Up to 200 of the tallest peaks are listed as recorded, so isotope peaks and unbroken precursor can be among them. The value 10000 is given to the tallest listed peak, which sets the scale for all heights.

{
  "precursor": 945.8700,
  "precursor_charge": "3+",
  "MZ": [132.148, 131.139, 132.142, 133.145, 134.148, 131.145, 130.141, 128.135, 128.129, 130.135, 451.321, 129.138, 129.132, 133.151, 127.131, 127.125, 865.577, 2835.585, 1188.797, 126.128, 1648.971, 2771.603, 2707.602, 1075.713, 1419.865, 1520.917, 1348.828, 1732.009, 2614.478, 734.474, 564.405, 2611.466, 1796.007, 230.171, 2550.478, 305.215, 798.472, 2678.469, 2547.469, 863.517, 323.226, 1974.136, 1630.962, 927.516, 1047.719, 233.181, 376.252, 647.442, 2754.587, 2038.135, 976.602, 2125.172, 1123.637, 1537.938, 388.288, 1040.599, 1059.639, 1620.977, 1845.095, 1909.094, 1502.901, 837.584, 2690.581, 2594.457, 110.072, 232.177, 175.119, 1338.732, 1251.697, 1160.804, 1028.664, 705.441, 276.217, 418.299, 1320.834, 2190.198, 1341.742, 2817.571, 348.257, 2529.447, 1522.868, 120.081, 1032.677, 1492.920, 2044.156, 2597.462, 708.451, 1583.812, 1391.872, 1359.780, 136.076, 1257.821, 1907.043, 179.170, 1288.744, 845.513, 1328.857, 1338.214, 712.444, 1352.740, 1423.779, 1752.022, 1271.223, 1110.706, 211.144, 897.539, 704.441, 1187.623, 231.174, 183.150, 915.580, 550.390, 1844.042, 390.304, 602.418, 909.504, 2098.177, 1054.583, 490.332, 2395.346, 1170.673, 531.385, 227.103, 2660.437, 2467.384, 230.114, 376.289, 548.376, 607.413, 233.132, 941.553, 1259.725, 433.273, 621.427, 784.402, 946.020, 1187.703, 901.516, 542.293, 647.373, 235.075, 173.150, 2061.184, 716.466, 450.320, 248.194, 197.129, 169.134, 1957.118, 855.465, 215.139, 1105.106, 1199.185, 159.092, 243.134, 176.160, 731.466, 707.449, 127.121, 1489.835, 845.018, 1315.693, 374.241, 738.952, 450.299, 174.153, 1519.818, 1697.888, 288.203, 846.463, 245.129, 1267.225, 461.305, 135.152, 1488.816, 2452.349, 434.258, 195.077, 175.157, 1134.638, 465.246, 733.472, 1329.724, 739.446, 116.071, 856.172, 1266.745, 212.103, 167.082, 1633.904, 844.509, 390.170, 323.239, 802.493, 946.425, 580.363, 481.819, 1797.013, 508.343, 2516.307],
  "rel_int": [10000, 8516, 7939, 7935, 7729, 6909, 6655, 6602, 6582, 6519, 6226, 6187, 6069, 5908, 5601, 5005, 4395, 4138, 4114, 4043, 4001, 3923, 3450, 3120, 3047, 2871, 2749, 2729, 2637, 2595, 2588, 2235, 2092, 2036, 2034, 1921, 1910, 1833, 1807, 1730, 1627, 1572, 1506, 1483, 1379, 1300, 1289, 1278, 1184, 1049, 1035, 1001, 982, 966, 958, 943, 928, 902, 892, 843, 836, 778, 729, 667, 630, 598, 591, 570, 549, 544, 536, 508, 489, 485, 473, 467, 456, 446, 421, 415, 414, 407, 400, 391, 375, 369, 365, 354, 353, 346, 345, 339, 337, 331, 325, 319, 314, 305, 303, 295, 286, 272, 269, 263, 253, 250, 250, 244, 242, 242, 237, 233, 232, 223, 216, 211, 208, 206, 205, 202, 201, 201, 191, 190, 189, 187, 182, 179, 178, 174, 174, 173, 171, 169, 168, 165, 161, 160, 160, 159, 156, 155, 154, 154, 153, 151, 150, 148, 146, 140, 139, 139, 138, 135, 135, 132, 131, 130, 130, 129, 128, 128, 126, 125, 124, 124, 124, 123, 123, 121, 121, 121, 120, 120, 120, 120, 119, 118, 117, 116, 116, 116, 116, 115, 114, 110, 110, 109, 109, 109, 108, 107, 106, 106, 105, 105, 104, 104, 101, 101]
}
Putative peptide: [+304.2071]-AGK[+304.2071]PIIC[+57.0215]ATQM[+15.9949]LESM[+15.9949]IK[+304.2071] (prob. 99%)
Precursor mass error: -0.3 ppm
Matched intensity: 78%
Source protein: Pyruvate kinase (PKM, A0A9F2Q4F9)
Location: 315-331
Protein's organism: Python bivittatus
Stretches of unproven order: none
Ion assignments:
126.128 tag reporter
127.121 tag reporter
127.125 tag reporter
127.131 tag reporter
128.129 tag reporter
128.135 tag reporter
129.132 tag reporter
129.138 tag reporter
130.135 tag reporter
130.141 tag reporter
131.139 tag reporter
131.145 tag reporter
132.142 tag reporter
132.148 tag reporter
133.145 tag reporter
133.151 tag reporter
134.148 tag reporter
135.152 tag reporter
183.150 internal PI-CO
211.144 internal PI
212.103 internal TQ-H2O
215.139 internal LE-CO
230.114 internal TQ
235.075 internal SM[+15.9949]
243.134 internal LE
305.215 tag ion
348.257 a1
376.252 b1
390.170 internal M[+15.9949]LE
433.273 b2
451.321 y1
481.819 b4++
490.332 internal GK[+304.2071]
564.405 y2
647.442 y3-CH4SO
734.474 y4-CH4SO
798.472 y4
837.584 a3
863.517 y5-CH4SO
865.577 b3
909.504 y5-H2O
927.516 y5
976.602 y6-CH4SO
1040.599 y6
1047.719 a5
1054.583 b14-NH3++
1075.713 b5
1123.637 y7-CH4SO
1160.804 a6
1188.797 b6
1251.697 y8-CH4SO
1315.693 y8
1320.834 a7
1348.828 b7
1352.740 y9-CH4SO
1391.872 a8
1419.865 b8
1423.779 y10-CH4SO
1492.920 a9
1502.901 b9-H2O
1520.917 b9
1583.812 y11-CH4SO
1620.977 a10
1630.962 b10-H2O
1648.971 b10
1732.009 b11-CH4SO
1796.007 b11
1797.013 b11 isotope
1845.095 b12-CH4SO
1907.043 y14-CH4SO
1909.094 b12
1974.136 b13-CH4SO
2038.135 b13
2061.184 b14-CH4SO
2125.172 b14
2835.585 prec

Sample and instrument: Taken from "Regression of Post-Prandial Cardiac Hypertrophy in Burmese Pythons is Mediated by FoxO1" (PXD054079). The analysed material came from Python bivittatus. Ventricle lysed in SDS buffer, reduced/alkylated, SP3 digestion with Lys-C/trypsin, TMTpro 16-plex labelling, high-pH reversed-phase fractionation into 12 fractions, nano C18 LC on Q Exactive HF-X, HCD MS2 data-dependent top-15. Peptides were generated by digestion with trypsin. Mass spectrometer: Q Exactive HF-X. Fragments with a clear isotope pattern were recalculated as singly charged ions.